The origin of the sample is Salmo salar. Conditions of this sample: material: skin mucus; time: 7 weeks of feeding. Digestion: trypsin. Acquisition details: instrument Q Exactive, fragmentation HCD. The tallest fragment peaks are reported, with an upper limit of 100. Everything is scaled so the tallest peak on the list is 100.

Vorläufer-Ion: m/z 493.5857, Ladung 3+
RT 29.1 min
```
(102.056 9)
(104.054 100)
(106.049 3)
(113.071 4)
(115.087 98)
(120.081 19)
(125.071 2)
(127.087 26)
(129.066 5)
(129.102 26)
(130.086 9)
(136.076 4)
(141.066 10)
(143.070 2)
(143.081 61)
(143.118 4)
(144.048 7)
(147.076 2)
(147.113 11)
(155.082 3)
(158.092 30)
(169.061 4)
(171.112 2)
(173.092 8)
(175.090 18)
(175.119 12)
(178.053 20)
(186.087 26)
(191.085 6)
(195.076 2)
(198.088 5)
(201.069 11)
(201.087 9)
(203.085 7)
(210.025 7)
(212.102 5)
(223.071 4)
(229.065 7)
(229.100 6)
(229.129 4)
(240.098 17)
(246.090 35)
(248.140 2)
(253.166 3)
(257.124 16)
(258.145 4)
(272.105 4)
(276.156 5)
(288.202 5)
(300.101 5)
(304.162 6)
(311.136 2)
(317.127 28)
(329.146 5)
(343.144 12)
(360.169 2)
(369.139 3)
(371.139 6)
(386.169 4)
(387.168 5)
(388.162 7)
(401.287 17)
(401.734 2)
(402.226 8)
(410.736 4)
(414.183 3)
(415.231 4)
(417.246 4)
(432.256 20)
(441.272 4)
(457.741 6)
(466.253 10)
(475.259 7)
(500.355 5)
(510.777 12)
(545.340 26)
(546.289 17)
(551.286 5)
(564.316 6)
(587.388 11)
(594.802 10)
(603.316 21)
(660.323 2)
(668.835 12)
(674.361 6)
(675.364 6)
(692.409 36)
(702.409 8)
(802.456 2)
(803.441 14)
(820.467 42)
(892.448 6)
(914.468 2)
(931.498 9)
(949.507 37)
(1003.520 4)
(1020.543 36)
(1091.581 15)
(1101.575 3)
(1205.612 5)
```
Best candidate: AAMNAAEQFIREK
Match confidence: 99%
Modified residues: none
Calculated mass: 1477.7347 Da
Matched intensity: 74%
Bond coverage: 11 of 12
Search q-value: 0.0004
Source protein: Gelsolin (LOC106584171, A0A1S3PAL0)
Location: 300-312
Species: Salmo salar
Neutral mass: 1477.735 Da
Annotated peaks:
E immonium 102.056
M immonium 104.054
a2 115.087
F immonium 120.081
b2-H2O 125.071
y1-H2O 129.102
y1-NH3 130.086
b2 143.081
y1 147.113
int NA-CO 158.092
int AE-CO 173.092
int AM-CO 175.090
int NA 186.087
int AE 201.087
int AM 203.085
int MN 246.090
int NAA 257.124
y2-H2O 258.145
y2 276.156
int AEQ-H2O 311.136
int AMN 317.127
int AEQ 329.146
a4 360.169
b4-NH3 371.139
int NAAE 386.169
b4 388.162
y6-H2O++ 401.734
y6-NH3++ 402.226
y6++ 410.736
y3-NH3 415.231
y3 432.256
y7-H2O++ 466.253
y7++ 475.259
y8++ 510.777
y4 545.340
y9++ 546.289
y10-NH3++ 594.802
y10++ 603.316
y11-NH3++ 660.323
y11++ 668.835
y5 692.409
y6-H2O 802.456
y6-NH3 803.441
y6 820.467
y7-H2O 931.498
y7 949.507
y8-NH3 1003.520
y8 1020.543
y9 1091.581
y10 1205.612